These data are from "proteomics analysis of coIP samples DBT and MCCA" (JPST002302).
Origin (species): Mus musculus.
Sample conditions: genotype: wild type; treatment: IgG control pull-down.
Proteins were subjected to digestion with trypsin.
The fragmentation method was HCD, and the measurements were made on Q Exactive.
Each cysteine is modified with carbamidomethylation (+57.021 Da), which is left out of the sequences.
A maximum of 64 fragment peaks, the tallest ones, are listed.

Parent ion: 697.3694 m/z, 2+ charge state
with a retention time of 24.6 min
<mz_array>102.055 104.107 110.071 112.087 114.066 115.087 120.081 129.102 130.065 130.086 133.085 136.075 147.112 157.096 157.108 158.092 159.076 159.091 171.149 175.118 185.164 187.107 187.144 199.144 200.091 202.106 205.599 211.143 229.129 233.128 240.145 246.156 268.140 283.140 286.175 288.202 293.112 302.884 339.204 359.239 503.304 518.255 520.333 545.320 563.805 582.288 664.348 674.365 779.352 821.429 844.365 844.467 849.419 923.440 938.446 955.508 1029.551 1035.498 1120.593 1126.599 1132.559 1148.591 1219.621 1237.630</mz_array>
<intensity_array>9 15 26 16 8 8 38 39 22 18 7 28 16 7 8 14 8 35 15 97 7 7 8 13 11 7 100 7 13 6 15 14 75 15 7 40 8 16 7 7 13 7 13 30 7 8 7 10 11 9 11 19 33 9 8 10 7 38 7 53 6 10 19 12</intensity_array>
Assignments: y1 at 175.12, y2 at 246.16, y3 at 359.24, y4 at 545.32, y5 at 674.37, y7 at 844.47, y9 at 1029.55, y10 at 1126.60, y10^2 at 563.81, b2 at 268.14, b8 at 849.42, b9 at 1035.50, b9^2 at 518.26, b10 at 1148.59, b11 at 1219.62, y1-H2O at 157.11, y1-NH3 at 158.09, y2-NH3 at 229.13, y8-NH3 at 955.51, a2 at 240.15, a8 at 821.43, a10 at 1120.59, int. PGQ at 283.14, int. PGQGLE at 582.29, immonium E at 102.06, immonium R-NH3 at 112.09, immonium W at 159.09
Top hit: (pyro)-QRPGQGLEWIAR
Confidence: 99%
Lower-ranked matches: none
PTMs: cyclisation to pyroglutamate on the N-terminus; Calculated mass: 1392.7262 Da; Precursor mass error: -1.4 ppm; Intensity explained: 50%; Order not fixed by the main ion series: Q1-R2, G4-Q5, G6-L7